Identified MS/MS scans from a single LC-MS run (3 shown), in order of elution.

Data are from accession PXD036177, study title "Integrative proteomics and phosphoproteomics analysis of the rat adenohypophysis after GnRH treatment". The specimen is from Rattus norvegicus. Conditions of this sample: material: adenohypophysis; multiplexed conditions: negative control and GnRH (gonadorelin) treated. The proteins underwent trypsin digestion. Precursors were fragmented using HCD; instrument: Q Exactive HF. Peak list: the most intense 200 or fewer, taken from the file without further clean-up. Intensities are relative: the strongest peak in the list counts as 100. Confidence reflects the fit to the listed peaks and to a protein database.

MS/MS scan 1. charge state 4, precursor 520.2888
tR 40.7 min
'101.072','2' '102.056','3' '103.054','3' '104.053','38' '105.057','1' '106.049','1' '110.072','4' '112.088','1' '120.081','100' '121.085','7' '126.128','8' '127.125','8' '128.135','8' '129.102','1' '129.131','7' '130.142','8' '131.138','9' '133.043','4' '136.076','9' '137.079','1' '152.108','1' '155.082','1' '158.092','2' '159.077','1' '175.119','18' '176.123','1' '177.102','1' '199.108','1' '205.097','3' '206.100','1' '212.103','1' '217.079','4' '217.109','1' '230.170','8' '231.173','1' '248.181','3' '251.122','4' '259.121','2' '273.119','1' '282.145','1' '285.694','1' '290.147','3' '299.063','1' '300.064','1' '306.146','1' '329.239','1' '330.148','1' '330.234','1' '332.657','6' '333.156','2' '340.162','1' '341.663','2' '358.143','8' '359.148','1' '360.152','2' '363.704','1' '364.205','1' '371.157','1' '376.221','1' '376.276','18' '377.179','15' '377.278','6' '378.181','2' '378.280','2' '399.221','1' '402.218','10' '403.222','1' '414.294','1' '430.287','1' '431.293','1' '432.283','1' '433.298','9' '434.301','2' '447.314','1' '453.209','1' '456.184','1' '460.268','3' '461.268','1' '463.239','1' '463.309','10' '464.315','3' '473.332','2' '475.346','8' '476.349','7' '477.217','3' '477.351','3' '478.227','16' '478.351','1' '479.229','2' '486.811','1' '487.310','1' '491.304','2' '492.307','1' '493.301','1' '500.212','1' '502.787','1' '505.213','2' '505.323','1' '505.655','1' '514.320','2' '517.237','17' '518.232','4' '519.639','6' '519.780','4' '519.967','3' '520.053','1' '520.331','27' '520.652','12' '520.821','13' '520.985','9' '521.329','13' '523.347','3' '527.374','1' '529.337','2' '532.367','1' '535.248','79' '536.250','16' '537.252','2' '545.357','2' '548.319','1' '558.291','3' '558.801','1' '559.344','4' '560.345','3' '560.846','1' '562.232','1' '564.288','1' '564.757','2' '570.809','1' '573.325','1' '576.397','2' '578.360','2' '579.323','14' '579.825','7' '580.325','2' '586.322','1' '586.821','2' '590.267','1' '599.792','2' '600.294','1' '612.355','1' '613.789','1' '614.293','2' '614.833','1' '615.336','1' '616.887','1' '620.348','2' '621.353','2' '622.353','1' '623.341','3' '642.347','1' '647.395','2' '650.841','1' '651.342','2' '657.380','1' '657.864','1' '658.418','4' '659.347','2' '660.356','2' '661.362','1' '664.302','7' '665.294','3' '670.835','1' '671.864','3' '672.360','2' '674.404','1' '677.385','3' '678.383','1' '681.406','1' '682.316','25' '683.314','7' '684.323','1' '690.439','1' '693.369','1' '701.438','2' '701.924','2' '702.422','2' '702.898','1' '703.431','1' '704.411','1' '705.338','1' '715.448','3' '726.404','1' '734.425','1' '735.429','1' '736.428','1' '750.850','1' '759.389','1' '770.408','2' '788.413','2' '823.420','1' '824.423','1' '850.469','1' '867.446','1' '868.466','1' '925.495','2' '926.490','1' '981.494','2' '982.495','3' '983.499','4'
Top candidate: (tmt)-IALYC(cam)HQLNIC(cam)SK(tmt), 90%
Precursor mass error: +2.0 ppm
Bond coverage: 10 of 12
Peak labels: imm. Q 101.072, imm. H 110.072, tag reporter 126.128, tag reporter 127.125, tag reporter 128.135, tag reporter 129.131, tag reporter 130.142, tag reporter 131.138, imm. C(cam) 133.043, imm. Y 136.076, imm. Y isotope 137.079, intact tag 230.170, intact tag isotope 231.173, y1+ 376.276, y1+ isotope 377.278, y1+ 2nd isotope 378.280, b2+ 414.294, y2+ 463.309, y2+ isotope 464.315, b3+ 527.374, b7++ 558.291, b8++ 614.833, b8++ isotope 615.336, y3+ 623.341, b9++ 671.864, b9++ isotope 672.360, b4+ 690.439, b5+ 850.469

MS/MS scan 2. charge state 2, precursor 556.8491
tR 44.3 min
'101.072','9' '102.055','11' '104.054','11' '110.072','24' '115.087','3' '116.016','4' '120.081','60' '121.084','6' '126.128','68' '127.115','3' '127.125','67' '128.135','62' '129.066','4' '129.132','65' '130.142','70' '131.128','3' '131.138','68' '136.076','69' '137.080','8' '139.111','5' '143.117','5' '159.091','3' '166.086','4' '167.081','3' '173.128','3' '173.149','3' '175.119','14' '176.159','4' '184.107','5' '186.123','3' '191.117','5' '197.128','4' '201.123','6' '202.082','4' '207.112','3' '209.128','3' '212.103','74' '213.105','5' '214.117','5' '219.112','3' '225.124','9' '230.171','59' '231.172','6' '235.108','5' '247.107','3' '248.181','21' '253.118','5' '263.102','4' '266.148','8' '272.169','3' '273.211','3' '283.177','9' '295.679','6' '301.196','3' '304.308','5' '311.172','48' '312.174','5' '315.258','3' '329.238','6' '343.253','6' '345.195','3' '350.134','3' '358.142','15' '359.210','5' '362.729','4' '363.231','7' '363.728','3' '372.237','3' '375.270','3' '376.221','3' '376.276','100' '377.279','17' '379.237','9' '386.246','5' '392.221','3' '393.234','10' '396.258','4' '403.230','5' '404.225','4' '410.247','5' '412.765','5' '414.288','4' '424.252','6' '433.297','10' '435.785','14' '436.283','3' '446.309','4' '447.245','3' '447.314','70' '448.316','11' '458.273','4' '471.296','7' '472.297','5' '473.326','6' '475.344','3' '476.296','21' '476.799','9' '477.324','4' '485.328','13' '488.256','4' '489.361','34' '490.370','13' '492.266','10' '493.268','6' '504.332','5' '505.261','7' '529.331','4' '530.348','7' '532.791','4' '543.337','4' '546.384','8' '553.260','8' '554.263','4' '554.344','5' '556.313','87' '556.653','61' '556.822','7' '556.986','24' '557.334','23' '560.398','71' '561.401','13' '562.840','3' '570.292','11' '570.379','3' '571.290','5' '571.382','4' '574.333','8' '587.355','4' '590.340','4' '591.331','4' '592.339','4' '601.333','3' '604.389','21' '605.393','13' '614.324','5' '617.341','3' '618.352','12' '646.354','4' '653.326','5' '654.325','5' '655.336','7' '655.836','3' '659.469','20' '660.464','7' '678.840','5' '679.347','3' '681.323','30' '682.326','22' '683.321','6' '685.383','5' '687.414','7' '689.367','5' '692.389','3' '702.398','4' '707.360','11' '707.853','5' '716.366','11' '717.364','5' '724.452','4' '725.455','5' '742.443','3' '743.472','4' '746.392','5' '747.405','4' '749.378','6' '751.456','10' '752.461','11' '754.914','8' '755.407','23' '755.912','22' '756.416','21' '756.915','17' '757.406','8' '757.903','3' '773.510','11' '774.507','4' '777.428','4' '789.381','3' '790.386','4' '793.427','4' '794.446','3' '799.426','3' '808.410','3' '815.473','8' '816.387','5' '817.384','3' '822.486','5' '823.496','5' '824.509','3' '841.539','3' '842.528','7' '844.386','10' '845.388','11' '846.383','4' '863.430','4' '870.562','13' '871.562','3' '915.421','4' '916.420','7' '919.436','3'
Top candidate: (ac)-TVPNVLAK(tmt), 99%
Precursor mass error: +2.9 ppm
Bond coverage: 6 of 7
Peak labels: tag reporter 126.128, tag reporter 127.125, tag reporter 128.135, tag reporter 129.132, tag reporter 130.142, tag reporter 131.138, b2-H2O+ 225.124, intact tag 230.171, intact tag isotope 231.172, internal-VPN 311.172, internal-VPN isotope 312.174, y1+ 376.276, y1+ isotope 377.279, y6++ 435.785, y6++ isotope 436.283, y2+ 447.314, y2+ isotope 448.316, y3+ 560.398, y3+ isotope 561.401, y4+ 659.469, y5+ 773.510, y5+ isotope 774.507, y6+ 870.562, y6+ isotope 871.562

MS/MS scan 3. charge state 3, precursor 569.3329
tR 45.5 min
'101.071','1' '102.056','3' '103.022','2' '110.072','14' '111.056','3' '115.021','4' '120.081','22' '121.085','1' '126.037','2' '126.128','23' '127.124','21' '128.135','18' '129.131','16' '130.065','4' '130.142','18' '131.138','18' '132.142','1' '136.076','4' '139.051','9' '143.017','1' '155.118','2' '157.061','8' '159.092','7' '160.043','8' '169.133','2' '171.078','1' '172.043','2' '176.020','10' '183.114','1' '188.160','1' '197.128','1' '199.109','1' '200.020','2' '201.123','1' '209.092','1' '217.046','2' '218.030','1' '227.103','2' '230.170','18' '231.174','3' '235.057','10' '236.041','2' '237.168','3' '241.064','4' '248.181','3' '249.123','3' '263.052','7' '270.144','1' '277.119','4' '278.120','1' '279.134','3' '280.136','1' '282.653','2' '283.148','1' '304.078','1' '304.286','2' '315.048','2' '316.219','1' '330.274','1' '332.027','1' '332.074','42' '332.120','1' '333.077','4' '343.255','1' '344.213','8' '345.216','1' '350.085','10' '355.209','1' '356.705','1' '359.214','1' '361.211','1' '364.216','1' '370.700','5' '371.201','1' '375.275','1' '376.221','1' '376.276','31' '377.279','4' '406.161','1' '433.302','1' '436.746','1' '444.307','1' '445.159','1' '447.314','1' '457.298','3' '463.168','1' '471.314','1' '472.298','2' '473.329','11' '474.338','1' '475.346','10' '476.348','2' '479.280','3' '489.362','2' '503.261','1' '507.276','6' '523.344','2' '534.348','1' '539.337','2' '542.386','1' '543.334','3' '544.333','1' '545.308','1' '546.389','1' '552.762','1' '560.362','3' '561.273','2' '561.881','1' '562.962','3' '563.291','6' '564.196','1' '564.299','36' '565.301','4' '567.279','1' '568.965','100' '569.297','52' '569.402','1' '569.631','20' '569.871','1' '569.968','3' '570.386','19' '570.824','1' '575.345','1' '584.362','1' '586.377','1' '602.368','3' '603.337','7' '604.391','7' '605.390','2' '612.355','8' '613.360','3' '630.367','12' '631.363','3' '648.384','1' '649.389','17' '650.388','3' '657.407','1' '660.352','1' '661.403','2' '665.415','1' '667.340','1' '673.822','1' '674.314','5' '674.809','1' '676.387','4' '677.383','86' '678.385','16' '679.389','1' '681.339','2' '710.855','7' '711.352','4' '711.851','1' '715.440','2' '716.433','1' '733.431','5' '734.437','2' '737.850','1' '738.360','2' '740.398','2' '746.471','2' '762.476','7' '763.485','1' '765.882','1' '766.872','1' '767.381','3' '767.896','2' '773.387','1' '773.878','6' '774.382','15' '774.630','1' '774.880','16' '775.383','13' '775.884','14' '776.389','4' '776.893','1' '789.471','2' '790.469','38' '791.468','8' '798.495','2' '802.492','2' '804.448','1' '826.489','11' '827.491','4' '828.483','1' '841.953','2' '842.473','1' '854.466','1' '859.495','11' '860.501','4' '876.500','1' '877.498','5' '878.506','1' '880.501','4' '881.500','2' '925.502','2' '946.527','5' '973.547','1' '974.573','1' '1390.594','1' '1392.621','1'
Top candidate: (tmt)-ELASPVFEEVK(tmt), 99%
Precursor mass error: +3.8 ppm
Bond coverage: 9 of 10
Peak labels: imm. E 102.056, imm. F 120.081, imm. F isotope 121.085, tag reporter 126.128, tag reporter 127.124, tag reporter 128.135, tag reporter 129.131, tag reporter 130.142, tag reporter 131.138, tag reporter isotope 132.142, intact tag 230.170, intact tag isotope 231.174, b1+ 359.214, y1+ 376.276, y1+ isotope 377.279, a2+ 444.307, b2+ 472.298, y2+ 475.346, y2+ isotope 476.348, b3+ 543.334, b3+ isotope 544.333, y3-H2O+ 586.377, a4+ 602.368, y3+ 604.391, y3+ isotope 605.390, b4-H2O+ 612.355, b4-H2O+ isotope 613.360, b4+ 630.367, y4+ 733.431, y4+ isotope 734.437, a6+ 798.495, b6+ 826.489, b6+ isotope 827.491, y5+ 880.501, y5+ isotope 881.500